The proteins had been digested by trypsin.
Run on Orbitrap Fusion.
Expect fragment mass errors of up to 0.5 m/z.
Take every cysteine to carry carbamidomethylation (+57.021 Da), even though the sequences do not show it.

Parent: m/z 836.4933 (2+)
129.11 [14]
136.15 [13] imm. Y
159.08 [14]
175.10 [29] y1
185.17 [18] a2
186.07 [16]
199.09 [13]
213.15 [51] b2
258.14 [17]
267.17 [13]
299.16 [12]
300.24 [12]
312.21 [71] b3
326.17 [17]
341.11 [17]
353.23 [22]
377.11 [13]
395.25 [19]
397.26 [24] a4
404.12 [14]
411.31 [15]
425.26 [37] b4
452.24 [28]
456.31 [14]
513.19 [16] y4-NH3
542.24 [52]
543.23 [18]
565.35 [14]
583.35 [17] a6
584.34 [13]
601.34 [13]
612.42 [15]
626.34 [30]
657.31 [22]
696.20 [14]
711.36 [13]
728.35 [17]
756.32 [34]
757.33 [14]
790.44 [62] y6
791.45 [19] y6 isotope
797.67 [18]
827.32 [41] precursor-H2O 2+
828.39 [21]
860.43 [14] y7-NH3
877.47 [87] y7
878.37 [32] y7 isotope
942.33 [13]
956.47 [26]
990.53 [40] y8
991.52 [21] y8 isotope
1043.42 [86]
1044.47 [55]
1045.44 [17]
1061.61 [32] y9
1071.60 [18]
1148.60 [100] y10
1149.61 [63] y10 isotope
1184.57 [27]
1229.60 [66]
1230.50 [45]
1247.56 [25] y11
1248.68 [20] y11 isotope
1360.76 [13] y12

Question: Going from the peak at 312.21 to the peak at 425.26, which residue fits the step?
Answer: Spacing 113.05 -> leucine or isoleucine (L/I), residue mass 113.08.

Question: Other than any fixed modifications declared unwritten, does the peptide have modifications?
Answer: No, none.

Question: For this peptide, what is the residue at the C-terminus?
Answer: Arginine, symbol R.

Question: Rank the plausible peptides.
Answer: VIVLVSAISPYNQIR, 0.99

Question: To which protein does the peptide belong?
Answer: Adenylyl-sulfate kinase (cysC, Q10XN1), residues 81 to 95.